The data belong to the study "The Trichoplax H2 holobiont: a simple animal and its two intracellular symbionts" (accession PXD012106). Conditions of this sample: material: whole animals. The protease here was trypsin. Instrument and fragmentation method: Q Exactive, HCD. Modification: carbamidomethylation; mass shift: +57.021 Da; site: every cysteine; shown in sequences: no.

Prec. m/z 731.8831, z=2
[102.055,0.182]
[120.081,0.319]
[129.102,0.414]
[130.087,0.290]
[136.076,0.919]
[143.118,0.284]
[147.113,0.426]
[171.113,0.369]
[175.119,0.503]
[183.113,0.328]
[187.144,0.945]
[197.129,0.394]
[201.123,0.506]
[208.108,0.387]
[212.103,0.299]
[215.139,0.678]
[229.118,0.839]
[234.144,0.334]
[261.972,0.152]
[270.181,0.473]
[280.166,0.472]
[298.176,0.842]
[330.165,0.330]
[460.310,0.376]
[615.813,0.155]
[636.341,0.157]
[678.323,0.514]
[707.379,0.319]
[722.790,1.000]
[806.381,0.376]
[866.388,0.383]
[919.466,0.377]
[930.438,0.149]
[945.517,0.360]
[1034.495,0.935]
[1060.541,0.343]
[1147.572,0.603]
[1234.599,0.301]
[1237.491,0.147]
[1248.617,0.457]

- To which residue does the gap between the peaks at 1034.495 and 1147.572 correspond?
  The distance between the peaks is 113.077, which fits the residue mass of leucine or isoleucine (L/I), 113.084.

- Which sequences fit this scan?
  {"LTTLDLQTDDISK": 0.99}

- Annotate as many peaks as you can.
  147.11 -> y(1), 234.14 -> y(2), 678.32 -> y(6), 806.38 -> y(7), 919.47 -> y(8), 1034.50 -> y(9), 1147.57 -> y(10), 1248.62 -> y(11), 215.14 -> b(2), 129.10 -> y(1)-H2O, 130.09 -> y(1)-NH3, 615.81 -> y(11)-H2O^2, 197.13 -> b(2)-H2O, 298.18 -> b(3)-H2O, 187.14 -> a(2), 183.11 -> int IS-H2O, 201.12 -> int IS, 229.12 -> int LD, 330.17 -> int TLD

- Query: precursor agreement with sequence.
  m/z (calc) = 731.8854; error = -3.1 ppm.

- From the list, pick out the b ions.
  b2.

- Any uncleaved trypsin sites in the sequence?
  The peptide contains none.